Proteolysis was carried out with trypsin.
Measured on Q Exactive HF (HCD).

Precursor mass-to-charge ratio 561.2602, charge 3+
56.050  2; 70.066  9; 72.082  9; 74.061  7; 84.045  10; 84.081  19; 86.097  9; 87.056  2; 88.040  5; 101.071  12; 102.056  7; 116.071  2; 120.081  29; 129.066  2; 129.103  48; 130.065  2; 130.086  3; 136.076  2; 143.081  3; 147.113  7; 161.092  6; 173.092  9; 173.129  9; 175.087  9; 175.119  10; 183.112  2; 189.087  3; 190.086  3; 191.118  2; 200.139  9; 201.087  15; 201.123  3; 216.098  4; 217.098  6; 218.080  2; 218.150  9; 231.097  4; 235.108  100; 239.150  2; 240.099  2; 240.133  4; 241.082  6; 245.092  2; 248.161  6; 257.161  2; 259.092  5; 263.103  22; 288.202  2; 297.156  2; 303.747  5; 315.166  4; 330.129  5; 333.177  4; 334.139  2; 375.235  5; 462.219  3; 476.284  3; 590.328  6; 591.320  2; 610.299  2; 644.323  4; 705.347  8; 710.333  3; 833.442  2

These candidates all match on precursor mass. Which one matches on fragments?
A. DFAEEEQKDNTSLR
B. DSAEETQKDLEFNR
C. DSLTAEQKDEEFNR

Answer: A
Ion types: b and y; matched: 11 for A, 1 for B and 1 for C.

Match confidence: confident
Assigned peaks:
m/z 74.061: imm. T
m/z 84.045: imm. E-H2O
m/z 84.081: imm. K-NH3
m/z 86.097: imm. L/I
m/z 87.056: imm. N
m/z 88.040: a1
m/z 101.071: imm. Q
m/z 102.056: imm. E
m/z 120.081: imm. F
m/z 161.092: int(TS-CO)
m/z 173.092: int(AE-CO)
m/z 173.129: int(SL-CO)
m/z 175.119: y1
m/z 183.112: int(SL-H2O)
m/z 189.087: int(TS)
m/z 201.087: int(AE)
m/z 201.123: int(SL)
m/z 216.098: int(NT)
m/z 231.097: int(EE-CO)
m/z 235.108: a2
m/z 241.082: int(EE-H2O)
m/z 245.092: b2-H2O
m/z 257.161: int(QK)
m/z 259.092: int(EE)
m/z 263.103: b2
m/z 288.202: y2
m/z 330.129: int(AEE)
m/z 334.139: b3
m/z 375.235: y3
m/z 476.284: y4
m/z 590.328: y5
m/z 610.299: y10^2
m/z 705.347: y6
m/z 710.333: y12^2
m/z 833.442: y7